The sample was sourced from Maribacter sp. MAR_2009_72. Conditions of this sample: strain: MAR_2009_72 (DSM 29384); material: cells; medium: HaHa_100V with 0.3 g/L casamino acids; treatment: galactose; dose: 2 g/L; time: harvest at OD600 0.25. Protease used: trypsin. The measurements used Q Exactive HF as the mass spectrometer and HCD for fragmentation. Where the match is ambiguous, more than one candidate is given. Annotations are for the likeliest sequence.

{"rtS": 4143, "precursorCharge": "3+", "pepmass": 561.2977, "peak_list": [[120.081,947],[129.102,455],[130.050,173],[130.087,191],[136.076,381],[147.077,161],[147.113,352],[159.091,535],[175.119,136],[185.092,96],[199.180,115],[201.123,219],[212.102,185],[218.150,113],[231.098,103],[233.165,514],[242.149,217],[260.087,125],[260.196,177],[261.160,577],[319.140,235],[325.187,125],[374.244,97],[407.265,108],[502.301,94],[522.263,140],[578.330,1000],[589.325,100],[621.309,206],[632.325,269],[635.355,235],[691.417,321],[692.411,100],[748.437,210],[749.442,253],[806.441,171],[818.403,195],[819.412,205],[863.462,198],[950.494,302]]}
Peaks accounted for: y5 at 578.33 | immonium F at 120.08 | b2 at 261.16 | a2 at 233.17 | y1-18 at 129.10 | y1 at 147.11 | y6 at 691.42 | y9 at 950.49 | int. GNF at 319.14 | int. IQ at 242.15 | y8 at 863.46 | y1-17 at 130.09 | y2 at 260.20 | y7 at 806.44 | int. SGD at 260.09 | y3 at 407.27 | int. TE at 231.10 | b3 at 374.24 | b4 at 502.30
Candidates:
* LFIQTESGDIGNFLK [99%]
Chemical formula: C77H120N18O24 | Calculated monoisotopic mass: 1680.8723 Da | Mass error: -0.6 ppm | Matched intensity: 60% | Backbone bonds with an ion: 11 of 14 | Precursor neutral mass: 1680.871 Da | Stretches of unproven order: L1-F2, T5-E6, G11-N12